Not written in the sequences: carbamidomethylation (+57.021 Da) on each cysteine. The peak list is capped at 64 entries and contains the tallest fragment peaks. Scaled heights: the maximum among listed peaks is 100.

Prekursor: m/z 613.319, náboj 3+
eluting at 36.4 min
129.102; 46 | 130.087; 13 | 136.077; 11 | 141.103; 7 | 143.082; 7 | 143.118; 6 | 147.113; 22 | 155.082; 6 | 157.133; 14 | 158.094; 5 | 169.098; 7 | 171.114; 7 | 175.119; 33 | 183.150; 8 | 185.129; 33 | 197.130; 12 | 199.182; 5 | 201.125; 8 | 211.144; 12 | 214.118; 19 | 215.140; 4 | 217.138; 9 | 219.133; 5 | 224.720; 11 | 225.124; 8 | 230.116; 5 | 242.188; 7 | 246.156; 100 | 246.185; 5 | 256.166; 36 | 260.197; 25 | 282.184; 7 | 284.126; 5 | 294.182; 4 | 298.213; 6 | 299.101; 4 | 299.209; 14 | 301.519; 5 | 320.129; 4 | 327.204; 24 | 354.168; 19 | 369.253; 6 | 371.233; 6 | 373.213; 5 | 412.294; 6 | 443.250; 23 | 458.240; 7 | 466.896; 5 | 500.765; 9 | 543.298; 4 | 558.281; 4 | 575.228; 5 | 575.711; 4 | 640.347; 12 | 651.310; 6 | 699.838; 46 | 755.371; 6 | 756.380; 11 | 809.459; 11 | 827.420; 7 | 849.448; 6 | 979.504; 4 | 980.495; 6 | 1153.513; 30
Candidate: LAAALPADDDGTLRPDAR 99%
Modified residues: none; Molecular formula: C77H128N24O28; Calculated mass: 1836.9330 Da; Bonds covered: 11 of 17; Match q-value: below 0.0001; Source protein: Polyprenol-phosphate-mannose--protein mannosyltransferase (OGH68_14590, A0ABY6I6P0); Position in protein: 246-263; Species: Streptomyces peucetius; Precursor neutral mass: 1836.935 Da; Order not shown by the fragments: L1-A2, A7-D8, G11-R14, P15-D16
Peaks accounted for:
141.103 → int. PA-CO
143.082 → int. AA
157.133 → a2
158.094 → y1-NH3
169.098 → int. PA
175.119 → y1
183.150 → int. LP-CO
185.129 → b2
197.130 → int. TL-H2O
211.144 → int. LP
214.118 → int. AAA
215.140 → int. TL
246.156 → y2
256.166 → b3
282.184 → int. ALP
284.126 → int. PAD
299.209 → a4
327.204 → b4
443.250 → y8^2
458.240 → y4
500.765 → y9^2
558.281 → y10^2
651.310 → y12^2
699.838 → y13^2
756.380 → y14^2
827.420 → y16^2

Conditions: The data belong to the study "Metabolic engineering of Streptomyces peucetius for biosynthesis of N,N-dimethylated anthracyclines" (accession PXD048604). Derived from Streptomyces peucetius subsp. caesius. The proteins were cleaved with trypsin. MS/MS on Q Exactive HF, fragmentation by HCD.